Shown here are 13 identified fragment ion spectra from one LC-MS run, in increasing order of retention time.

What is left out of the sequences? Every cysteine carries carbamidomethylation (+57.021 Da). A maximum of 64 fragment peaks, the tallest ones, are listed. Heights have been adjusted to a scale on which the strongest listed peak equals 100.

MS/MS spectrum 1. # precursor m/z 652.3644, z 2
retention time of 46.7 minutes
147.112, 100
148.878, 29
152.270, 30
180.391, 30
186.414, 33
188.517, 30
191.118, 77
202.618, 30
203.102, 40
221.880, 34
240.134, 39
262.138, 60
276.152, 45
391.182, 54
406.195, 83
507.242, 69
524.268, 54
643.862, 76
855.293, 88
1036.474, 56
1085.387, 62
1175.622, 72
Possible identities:
1. KGATVQVITGSDK (confidence 90%)
Calculated mass: 1302.7143 Da | Observed mass: 1302.714 Da | Order not fixed by the main ion series: G2-I8, G10-S11
Identified fragments: 147.112 y(1) | 240.134 b(3)-NH3 | 262.138 y(2) | 406.195 y(4) | 507.242 y(5) | 1175.622 y(12)

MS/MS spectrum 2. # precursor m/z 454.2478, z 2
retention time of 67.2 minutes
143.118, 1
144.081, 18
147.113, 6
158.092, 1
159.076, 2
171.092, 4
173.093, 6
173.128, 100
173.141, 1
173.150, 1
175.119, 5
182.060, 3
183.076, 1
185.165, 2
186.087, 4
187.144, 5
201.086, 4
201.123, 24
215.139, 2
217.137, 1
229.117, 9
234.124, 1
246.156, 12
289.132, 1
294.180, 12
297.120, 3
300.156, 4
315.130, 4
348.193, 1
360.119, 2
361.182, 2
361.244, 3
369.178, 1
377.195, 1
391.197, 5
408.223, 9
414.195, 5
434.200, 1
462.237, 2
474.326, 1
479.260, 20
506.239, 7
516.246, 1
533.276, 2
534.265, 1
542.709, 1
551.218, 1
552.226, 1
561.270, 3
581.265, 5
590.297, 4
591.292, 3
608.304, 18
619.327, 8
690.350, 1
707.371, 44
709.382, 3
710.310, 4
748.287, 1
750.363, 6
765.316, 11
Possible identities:
1. SIVEANFK (confidence 99%)
Calculated mass: 906.4811 Da | Observed mass: 906.481 Da | Order not fixed by the main ion series: S1-I2
Identified fragments: 147.113 y(1) | 158.092 int AN-CO | 173.093 int EA-CO | 173.128 a(2) | 183.076 int EA-H2O | 186.087 int AN | 201.086 int EA | 201.123 b(2) | 229.117 int VE | 294.180 y(2) | 297.120 int EAN-H2O | 300.156 int VEA | 315.130 int EAN | 391.197 y(3)-NH3 | 408.223 y(3) | 414.195 int VEAN | 462.237 y(4)-NH3 | 479.260 y(4) | 590.297 y(5)-H2O | 608.304 y(5) | 690.350 y(6)-NH3 | 707.371 y(6)

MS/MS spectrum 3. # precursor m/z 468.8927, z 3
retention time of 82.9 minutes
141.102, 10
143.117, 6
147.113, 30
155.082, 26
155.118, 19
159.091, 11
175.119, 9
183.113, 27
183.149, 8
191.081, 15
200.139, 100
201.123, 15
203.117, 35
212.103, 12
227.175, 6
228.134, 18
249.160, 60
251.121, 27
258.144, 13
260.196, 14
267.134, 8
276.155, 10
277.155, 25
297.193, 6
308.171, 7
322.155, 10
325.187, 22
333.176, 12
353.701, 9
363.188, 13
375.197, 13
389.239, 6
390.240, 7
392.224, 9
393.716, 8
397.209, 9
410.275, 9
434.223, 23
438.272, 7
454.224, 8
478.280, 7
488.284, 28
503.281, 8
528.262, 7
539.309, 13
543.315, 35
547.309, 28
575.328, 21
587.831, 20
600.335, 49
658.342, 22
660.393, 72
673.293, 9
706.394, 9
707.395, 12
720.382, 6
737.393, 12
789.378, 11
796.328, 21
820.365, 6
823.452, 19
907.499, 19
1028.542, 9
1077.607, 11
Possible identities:
1. YWTMYREDLK (confidence 90%)
Calculated mass: 1403.6544 Da | Observed mass: 1403.656 Da | Order not fixed by the main ion series: Y1-W2, T3-D8
Identified fragments: 147.113 y(1) | 159.091 imm W | 260.196 y(2) | 322.155 a(2) | 528.262 y(8)++
Apparently also in the isolation window: NLPGIGLHPNLEK [z=3] - 228.134 b(2) | 276.155 y(2) | 325.187 b(3) | 389.239 y(3) | 503.281 y(4) | 600.335 y(5) | 737.393 y(6) | 907.499 y(8) | 1077.607 y(10)

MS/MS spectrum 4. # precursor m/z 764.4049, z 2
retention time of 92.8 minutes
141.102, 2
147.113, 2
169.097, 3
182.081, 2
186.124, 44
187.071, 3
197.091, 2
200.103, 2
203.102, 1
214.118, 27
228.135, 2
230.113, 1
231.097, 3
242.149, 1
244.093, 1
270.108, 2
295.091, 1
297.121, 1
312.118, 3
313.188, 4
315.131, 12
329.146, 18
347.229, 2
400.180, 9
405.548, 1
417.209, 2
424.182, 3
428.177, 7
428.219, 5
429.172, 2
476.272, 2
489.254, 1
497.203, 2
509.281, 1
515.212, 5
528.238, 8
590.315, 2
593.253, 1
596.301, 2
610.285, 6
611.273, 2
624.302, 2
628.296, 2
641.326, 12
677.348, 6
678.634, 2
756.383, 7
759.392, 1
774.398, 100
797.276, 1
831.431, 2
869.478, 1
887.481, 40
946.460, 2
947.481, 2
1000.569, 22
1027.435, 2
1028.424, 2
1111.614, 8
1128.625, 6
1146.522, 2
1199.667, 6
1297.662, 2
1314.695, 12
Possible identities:
1. NVDAQLLPSNESLK (confidence 99%)
Calculated mass: 1526.7940 Da | Observed mass: 1526.795 Da | Order not fixed by the main ion series: N1-V2, S12-L13
Identified fragments: 147.113 y(1) | 186.124 a(2) | 187.071 int DA | 197.091 b(2)-NH3 | 200.103 int AQ | 214.118 b(2) | 242.149 int QL | 244.093 int NE | 312.118 b(3)-NH3 | 313.188 int AQL | 315.131 int DAQ | 329.146 b(3) | 347.229 y(3) | 400.180 b(4) | 428.177 int PSNE | 476.272 y(4) | 515.212 int PSNES | 528.238 b(5) | 590.315 y(5) | 624.302 b(6)-NH3 | 628.296 int PSNESL | 641.326 b(6) | 677.348 y(6) | 756.383 y(7)-H2O | 774.398 y(7) | 869.478 y(8)-H2O | 887.481 y(8) | 1000.569 y(9) | 1128.625 y(10) | 1199.667 y(11) | 1297.662 y(12)-NH3 | 1314.695 y(12)

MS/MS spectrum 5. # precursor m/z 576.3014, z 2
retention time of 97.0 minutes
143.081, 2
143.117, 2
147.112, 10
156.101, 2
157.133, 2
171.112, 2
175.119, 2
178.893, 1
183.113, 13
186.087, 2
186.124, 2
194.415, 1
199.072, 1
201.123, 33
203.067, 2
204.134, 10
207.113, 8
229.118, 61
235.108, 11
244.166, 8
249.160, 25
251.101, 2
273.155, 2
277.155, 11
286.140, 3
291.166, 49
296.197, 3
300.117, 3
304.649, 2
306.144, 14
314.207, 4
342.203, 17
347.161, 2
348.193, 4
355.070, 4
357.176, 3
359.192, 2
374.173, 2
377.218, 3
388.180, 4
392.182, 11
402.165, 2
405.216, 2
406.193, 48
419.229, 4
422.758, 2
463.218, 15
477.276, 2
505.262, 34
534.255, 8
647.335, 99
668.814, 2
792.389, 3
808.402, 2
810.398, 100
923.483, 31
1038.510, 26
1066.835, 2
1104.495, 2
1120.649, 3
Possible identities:
1. IDIYAAVDSGK (confidence 99%)
Calculated mass: 1150.5870 Da | Observed mass: 1150.588 Da | Order not fixed by the main ion series: none
Identified fragments: 143.081 int AA | 143.117 int AV-CO | 147.112 y(1) | 171.112 int AV | 186.124 y(2)-H2O | 201.123 a(2) | 203.067 int DS | 204.134 y(2) | 207.113 int YA-CO | 229.118 b(2) | 235.108 int YA | 249.160 int IY-CO | 273.155 y(3)-H2O | 277.155 int IY | 286.140 int AVD | 291.166 y(3) | 306.144 int YAA | 314.207 a(3) | 342.203 b(3) | 348.193 int IYA | 357.176 int AAVD | 388.180 y(4)-H2O | 392.182 int DIY | 405.216 int YAAV | 406.193 y(4) | 419.229 int IYAA | 463.218 int DIYA | 505.262 b(4) | 647.335 b(6) | 792.389 y(8)-H2O | 810.398 y(8) | 923.483 y(9) | 1038.510 y(10)

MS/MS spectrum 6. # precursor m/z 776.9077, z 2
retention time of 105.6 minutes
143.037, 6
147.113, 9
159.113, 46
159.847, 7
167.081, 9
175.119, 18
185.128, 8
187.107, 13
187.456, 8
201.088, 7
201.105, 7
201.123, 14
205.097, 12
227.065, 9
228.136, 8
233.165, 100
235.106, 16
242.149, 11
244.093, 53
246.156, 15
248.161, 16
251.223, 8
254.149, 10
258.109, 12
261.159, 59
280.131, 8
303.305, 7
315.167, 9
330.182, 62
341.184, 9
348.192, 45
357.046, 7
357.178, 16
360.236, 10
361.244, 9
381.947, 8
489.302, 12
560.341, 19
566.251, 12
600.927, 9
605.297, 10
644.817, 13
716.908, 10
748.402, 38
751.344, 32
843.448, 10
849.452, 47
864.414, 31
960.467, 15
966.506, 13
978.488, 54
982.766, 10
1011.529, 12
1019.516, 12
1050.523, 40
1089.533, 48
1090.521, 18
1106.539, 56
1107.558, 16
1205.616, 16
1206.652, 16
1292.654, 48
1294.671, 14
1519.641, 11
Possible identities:
1. FLSVQETGMAQLTK (confidence 99%)
Calculated mass: 1551.7967 Da | Observed mass: 1551.801 Da | Order not fixed by the main ion series: F1-L2, G8-M9
Identified fragments: 147.113 y(1) | 159.113 int SV-CO | 187.107 int SV | 201.123 int LS | 228.136 int VQ | 233.165 a(2) | 242.149 int QL | 248.161 y(2) | 258.109 int QE | 261.159 b(2) | 315.167 int SVQ | 330.182 b(3)-H2O | 348.192 b(3) | 357.178 int VQE | 361.244 y(3) | 489.302 y(4) | 560.341 y(5) | 748.402 y(7) | 849.452 y(8) | 960.467 y(9)-H2O | 978.488 y(9) | 1089.533 y(10)-NH3 | 1106.539 y(10) | 1205.616 y(11) | 1292.654 y(12)

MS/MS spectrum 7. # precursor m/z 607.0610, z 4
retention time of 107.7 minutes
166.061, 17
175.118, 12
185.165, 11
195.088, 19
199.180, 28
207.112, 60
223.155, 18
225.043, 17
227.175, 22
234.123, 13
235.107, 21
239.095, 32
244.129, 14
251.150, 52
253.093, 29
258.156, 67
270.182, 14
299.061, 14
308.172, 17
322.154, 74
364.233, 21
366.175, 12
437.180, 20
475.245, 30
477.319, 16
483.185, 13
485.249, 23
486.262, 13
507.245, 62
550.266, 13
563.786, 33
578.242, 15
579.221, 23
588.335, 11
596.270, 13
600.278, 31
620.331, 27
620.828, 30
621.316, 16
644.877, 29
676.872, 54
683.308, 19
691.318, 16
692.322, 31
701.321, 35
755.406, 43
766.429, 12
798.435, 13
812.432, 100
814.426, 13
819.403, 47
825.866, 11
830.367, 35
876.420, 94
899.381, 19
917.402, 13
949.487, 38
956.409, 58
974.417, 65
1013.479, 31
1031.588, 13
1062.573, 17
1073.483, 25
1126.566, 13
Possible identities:
1. SFIHDTESGVLILHGPTALDM[Oxidation]R (confidence 99%)
Calculated mass: 2424.2107 Da | Observed mass: 2424.215 Da | Order not fixed by the main ion series: S1-F2, I3-H4, P16-A18
Identified fragments: 175.118 y(1) | 195.088 int HG | 199.180 int LI-CO | 207.112 a(2) | 223.155 int IH-CO | 227.175 int LI | 234.123 b(4)-H2O++ | 235.107 b(2) | 244.129 int SGV | 251.150 int IH | 253.093 int HD | 258.156 y(2)-CH4SO | 270.182 int GVL | 308.172 int LHG | 322.154 y(2) | 364.233 int ILH | 366.175 int IHD | 437.180 y(3) | 475.245 y(9)-CH4SO++ | 477.319 int LILH | 483.185 int HDTE | 485.249 b(4) | 486.262 y(4)-CH4SO | 507.245 y(9)++ | 550.266 y(4) | 563.786 y(10)++ | 600.278 b(5) | 620.331 y(11)++ | 620.828 y(11)++ isotope | 676.872 y(12)++ | 683.308 b(6)-H2O | 701.321 b(6) | 755.406 y(7)-CH4SO | 766.429 y(15)-CH4SO++ | 798.435 y(15)++ | 819.403 y(7) | 830.367 b(7) | 876.420 y(8) | 899.381 b(8)-H2O | 917.402 b(8) | 949.487 y(9)-CH4SO | 956.409 b(9)-H2O | 974.417 b(9) | 1013.479 y(9) | 1062.573 y(10)-CH4SO | 1073.483 b(10) | 1126.566 y(10)

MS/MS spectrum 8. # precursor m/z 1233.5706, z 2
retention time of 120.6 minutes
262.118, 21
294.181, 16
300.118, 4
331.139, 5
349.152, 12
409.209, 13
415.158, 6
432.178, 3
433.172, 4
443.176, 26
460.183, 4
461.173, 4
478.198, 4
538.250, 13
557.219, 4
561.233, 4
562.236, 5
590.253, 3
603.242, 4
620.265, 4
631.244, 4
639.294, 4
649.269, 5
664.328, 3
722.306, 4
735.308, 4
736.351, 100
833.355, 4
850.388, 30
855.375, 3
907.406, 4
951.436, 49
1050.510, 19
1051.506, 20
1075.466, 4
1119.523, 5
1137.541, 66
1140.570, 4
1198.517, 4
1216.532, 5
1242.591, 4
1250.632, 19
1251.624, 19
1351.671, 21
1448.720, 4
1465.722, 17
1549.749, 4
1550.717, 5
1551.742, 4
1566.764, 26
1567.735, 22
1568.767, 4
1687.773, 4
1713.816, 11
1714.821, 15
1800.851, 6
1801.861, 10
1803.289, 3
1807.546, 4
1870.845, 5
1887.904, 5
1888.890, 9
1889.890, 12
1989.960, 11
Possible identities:
1. FNSETSSFTNTISVTNPTEDFK (confidence 99%)
Calculated mass: 2465.1234 Da | Observed mass: 2465.127 Da | Order not fixed by the main ion series: F1-N2, F21-K22
Identified fragments: 262.118 b(2) | 294.181 y(2) | 331.139 b(3)-H2O | 349.152 b(3) | 409.209 y(3) | 443.176 int PTED | 460.183 b(4)-H2O | 461.173 b(4)-NH3 | 478.198 b(4) | 538.250 y(4) | 561.233 b(5)-H2O | 639.294 y(5) | 735.308 b(7)-H2O | 736.351 y(6) | 833.355 y(7)-NH3 | 850.388 y(7) | 951.436 y(8) | 1050.510 y(9) | 1051.506 y(9) isotope | 1119.523 y(10)-H2O | 1137.541 y(10) | 1198.517 b(11)-H2O | 1216.532 b(11) | 1250.632 y(11) | 1351.671 y(12) | 1465.722 y(13) | 1549.749 y(14)-NH3 | 1566.764 y(14) | 1713.816 y(15) | 1714.821 y(15) isotope | 1800.851 y(16) | 1801.861 y(16) isotope | 1870.845 y(17)-NH3 | 1887.904 y(17)

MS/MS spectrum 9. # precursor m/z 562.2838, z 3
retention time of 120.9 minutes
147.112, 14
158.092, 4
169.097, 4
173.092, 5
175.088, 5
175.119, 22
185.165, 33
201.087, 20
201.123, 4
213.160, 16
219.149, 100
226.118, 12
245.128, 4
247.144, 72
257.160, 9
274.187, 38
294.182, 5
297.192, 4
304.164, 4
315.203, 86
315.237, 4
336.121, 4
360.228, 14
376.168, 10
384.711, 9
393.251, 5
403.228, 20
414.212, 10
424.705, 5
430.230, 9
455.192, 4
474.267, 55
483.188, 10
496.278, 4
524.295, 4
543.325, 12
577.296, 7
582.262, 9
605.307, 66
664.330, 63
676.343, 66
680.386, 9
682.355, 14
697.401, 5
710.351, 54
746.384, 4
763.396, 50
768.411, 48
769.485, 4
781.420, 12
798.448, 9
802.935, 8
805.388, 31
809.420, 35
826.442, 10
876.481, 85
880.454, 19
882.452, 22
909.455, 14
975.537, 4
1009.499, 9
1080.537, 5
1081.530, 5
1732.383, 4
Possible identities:
1. KVDYGFVAEAMAEVR (confidence 99%)
Calculated mass: 1683.8290 Da | Observed mass: 1683.830 Da | Order not fixed by the main ion series: K1-F6
Identified fragments: 158.092 y(1)-NH3 | 175.119 y(1) | 257.160 y(2)-NH3 | 274.187 y(2) | 304.164 int GFV | 315.203 a(3) | 336.121 int DYG | 403.228 y(3) | 474.267 y(4) | 483.188 int DYGF | 605.307 y(5) | 676.343 y(6) | 682.355 a(6) | 710.351 b(6) | 781.420 a(7) | 805.388 y(7) | 809.420 b(7) | 880.454 b(8) | 1009.499 b(9) | 1080.537 b(10)
Apparently also in the isolation window: FVLVSFDPAK [z=2] - 147.112 y(1) | 247.144 b(2) | 360.228 b(3) | 430.230 y(4) | 577.296 y(5) | 664.330 y(6) | 763.396 y(7) | 876.481 y(8)

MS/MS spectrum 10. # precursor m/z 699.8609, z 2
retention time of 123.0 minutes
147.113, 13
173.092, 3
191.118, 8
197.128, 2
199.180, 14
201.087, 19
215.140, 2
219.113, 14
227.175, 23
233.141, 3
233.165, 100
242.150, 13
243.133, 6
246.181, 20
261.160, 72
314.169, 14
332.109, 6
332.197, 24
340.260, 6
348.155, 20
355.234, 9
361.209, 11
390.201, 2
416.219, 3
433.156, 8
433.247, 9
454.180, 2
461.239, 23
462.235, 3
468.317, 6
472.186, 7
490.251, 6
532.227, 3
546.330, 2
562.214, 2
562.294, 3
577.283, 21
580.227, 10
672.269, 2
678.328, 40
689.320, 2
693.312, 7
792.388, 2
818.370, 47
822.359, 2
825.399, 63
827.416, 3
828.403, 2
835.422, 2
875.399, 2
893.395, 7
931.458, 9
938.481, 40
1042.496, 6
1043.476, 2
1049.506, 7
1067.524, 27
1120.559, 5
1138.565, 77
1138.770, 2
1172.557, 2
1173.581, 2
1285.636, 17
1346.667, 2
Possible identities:
1. IFAELFTSEDVK (confidence 99%)
Calculated mass: 1397.7078 Da | Observed mass: 1397.707 Da | Order not fixed by the main ion series: none
Identified fragments: 147.113 y(1) | 173.092 int AE-CO | 191.118 int FA-CO | 201.087 int AE | 215.140 int EL-CO | 219.113 int FA | 233.165 a(2) | 243.133 int EL | 246.181 y(2) | 261.160 b(2) | 314.169 int AEL | 332.109 int SED | 332.197 b(3) | 348.155 int FAE | 361.209 y(3) | 390.201 int ELF | 433.156 int TSED | 433.247 a(4) | 461.239 b(4) | 490.251 y(4) | 577.283 y(5) | 678.328 y(6) | 825.399 y(7) | 938.481 y(8) | 1049.506 y(9)-H2O | 1067.524 y(9) | 1120.559 y(10)-H2O | 1138.565 y(10) | 1285.636 y(11)
Apparently also in the isolation window: ILIQLPGMADAEK [z=2] - 227.175 b(2) | 340.260 b(3) | 468.317 b(4) | 818.370 y(8) | 931.458 y(9)

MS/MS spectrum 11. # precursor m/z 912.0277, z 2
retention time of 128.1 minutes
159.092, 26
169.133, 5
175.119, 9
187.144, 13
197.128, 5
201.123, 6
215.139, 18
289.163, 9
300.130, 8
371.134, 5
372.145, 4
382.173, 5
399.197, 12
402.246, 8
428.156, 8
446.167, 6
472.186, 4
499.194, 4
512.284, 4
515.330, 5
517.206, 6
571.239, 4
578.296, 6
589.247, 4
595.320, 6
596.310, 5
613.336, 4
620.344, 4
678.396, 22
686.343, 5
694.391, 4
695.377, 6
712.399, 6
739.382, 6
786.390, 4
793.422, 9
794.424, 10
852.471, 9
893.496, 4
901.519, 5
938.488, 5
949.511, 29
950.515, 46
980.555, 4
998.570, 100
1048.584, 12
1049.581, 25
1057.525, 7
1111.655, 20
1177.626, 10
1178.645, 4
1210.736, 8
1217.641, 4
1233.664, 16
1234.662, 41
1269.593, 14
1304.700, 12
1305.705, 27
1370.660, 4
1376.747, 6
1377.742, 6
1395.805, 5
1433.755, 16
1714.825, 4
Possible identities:
1. TIVNGQVIPPLASCLLK (confidence 90%)
Calculated mass: 1822.0386 Da | Observed mass: 1822.041 Da | Order not fixed by the main ion series: T1-I2, V3-N4, G5-Q6, P10-A12, S13-K17
Identified fragments: 187.144 a(2) | 197.128 b(2)-H2O | 215.139 b(2) | 300.130 int NGQ | 399.197 int VNGQ | 595.320 b(6)-H2O | 596.310 b(6)-NH3 | 613.336 b(6) | 620.344 y(5) | 694.391 b(7)-H2O | 695.377 b(7)-NH3 | 712.399 b(7) | 901.519 y(8) | 980.555 y(9)-H2O | 998.570 y(9) | 1111.655 y(10) | 1395.805 y(13) | 1433.755 b(14)-NH3
Apparently also in the isolation window: DSWGAAGQVGVDYLINR [z=2] - 175.119 y(1) | 289.163 y(2) | 402.246 y(3) | 446.167 b(4) | 515.330 y(4) | 517.206 b(5) | 678.396 y(5) | 793.422 y(6) | 949.511 y(8) | 1048.584 y(9) | 1233.664 y(11) | 1304.700 y(12)

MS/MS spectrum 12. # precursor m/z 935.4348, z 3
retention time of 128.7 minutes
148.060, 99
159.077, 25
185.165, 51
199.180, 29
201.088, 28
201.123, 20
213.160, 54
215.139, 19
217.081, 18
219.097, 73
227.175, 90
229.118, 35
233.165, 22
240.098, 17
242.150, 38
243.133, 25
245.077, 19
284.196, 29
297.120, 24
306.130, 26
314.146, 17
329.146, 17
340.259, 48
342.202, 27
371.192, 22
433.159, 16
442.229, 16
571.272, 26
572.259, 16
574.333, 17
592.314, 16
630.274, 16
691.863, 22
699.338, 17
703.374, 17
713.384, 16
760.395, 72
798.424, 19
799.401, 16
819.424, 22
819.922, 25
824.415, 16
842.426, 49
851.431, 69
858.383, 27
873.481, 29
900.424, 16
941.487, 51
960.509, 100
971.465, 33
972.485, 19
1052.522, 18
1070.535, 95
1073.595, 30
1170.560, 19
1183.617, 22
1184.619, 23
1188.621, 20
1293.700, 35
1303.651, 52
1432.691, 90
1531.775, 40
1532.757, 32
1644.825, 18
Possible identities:
1. LVAAGTAEEVEIQAELEQGQSTDESAE (confidence 90%)
Calculated mass: 2803.2883 Da | Observed mass: 2803.283 Da | Order not fixed by the main ion series: L1-V2, A4-E8, Q13-E24
Identified fragments: 148.060 y(1) | 185.165 a(2) | 201.088 y(2)-H2O | 213.160 b(2) | 219.097 y(2) | 242.150 int VAA | 284.196 b(3) | 306.130 y(3) | 314.146 int QGQ | 329.146 int QAE | 342.202 int VEI | 371.192 int EIQ | 433.159 int STDE | 442.229 int EIQA | 713.384 b(8) | 824.415 b(9)-H2O | 842.426 b(9) | 941.487 b(10) | 1052.522 b(11)-H2O | 1070.535 b(11) | 1183.617 b(12) | 1184.619 b(12) isotope

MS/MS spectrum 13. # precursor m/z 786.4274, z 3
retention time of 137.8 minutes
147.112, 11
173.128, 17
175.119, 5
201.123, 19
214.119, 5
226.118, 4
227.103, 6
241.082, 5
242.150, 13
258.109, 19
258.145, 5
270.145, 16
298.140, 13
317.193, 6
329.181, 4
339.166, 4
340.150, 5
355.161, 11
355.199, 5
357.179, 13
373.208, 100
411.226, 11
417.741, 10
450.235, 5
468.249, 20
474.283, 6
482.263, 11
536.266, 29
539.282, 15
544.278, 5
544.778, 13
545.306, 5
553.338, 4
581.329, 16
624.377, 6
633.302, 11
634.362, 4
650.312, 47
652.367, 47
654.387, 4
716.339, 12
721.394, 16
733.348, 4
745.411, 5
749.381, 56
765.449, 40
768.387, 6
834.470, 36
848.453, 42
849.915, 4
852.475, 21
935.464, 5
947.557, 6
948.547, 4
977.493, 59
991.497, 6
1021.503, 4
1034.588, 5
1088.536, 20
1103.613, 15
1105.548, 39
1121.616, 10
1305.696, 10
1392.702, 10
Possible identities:
1. LGPAELAISISSLQEVVNYPEK (confidence 99%)
Calculated mass: 2356.2526 Da | Observed mass: 2356.260 Da | Order not fixed by the main ion series: L1-E5, S11-L13, P20-E21
Identified fragments: 147.112 y(1) | 173.128 int IS-CO | 201.123 int IS | 214.119 int VN | 226.118 int GPA | 227.103 int PE | 242.150 int LQ | 258.109 int QE | 258.145 y(2)-H2O | 298.140 int PAE | 329.181 int SLQ | 339.166 int QEV-H2O | 355.161 int GPAE | 355.199 y(3)-H2O | 357.179 int QEV | 373.208 y(3) | 411.226 int PAEL | 450.235 b(5)-H2O | 468.249 b(5) | 482.263 int PAELA | 536.266 y(4) | 544.278 y(9)-H2O++ | 581.329 b(6) | 634.362 b(7)-H2O | 650.312 y(5) | 652.367 b(7) | 749.381 y(6) | 765.449 b(8) | 834.470 b(9)-H2O | 848.453 y(7) | 852.475 b(9) | 947.557 b(10)-H2O | 977.493 y(8) | 1034.588 b(11)-H2O | 1088.536 y(9)-NH3 | 1105.548 y(9) | 1121.616 b(12)-H2O | 1392.702 y(12)

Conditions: Digestion of the proteins employed trypsin. Ions fragmented via HCD.